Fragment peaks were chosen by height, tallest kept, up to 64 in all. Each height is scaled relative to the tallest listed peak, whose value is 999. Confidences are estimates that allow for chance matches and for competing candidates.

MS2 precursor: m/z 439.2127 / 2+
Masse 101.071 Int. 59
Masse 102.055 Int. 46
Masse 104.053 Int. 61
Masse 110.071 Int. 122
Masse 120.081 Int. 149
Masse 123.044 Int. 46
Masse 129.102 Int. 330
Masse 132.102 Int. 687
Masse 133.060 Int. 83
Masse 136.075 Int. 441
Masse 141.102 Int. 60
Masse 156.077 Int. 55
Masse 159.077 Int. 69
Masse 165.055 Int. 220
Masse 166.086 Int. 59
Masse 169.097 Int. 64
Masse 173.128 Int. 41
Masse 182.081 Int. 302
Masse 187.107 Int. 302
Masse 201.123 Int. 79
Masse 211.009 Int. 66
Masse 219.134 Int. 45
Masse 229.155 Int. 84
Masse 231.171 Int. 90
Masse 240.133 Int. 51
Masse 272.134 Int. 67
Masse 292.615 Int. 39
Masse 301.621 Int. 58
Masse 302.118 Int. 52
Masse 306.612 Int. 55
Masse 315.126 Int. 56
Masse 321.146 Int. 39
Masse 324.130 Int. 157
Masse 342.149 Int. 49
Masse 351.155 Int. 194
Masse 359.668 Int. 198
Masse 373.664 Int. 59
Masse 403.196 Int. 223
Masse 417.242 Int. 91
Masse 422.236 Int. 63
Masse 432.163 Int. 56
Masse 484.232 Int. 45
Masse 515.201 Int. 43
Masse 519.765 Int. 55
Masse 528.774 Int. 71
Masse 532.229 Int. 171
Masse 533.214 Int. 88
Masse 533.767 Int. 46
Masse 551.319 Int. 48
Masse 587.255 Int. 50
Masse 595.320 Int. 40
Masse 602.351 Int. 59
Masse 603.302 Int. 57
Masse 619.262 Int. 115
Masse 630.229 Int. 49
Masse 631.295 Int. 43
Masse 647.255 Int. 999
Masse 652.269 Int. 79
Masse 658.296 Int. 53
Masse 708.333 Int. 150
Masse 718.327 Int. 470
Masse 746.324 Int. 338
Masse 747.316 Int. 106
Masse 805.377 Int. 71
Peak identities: 132.102 y1 +L | 231.171 y2 +V | 602.351 y5 +RTN | 432.163 b3 +DC[+57.0215]R | 533.214 b4 +T | 647.255 b5 +N | 324.130 b5++ | 746.324 b6 +V | 373.664 b6++ | 515.201 b4-H2O | 630.229 b5-NH3 | 315.126 b5-H2O++ | 619.262 a5 | 718.327 a6 | 532.229 int. C[+57.0215]RTN
Possible sequences:
1) DC[+57.0215]RTNVL (very strong)
PTMs: carbamidomethylation on C2
Calculated mass: 876.4124 Da
Mass error: -1.7 ppm
Intensity explained: 41%
From protein: ATP-dependent 6-phosphofructokinase, liver type (PFKL, P17858)
Protein positions: 652-658
Taxon: Homo sapiens
Precursor neutral mass: 876.411 Da
Stretches of unproven order: D1-C2

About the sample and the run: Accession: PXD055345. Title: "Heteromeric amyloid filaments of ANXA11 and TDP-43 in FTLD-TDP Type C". This sample is of Homo sapiens origin. Experimental condition: material: prefrontal cortex, sarkosyl-insoluble filament extract; clinical group: FTLD-TDP type C; extract: sarkosyl-insoluble, chymotrypsin digest; fraction: 1. Digest: chymotrypsin. The spectra come from Q Exactive Plus, and fragmentation was by HCD.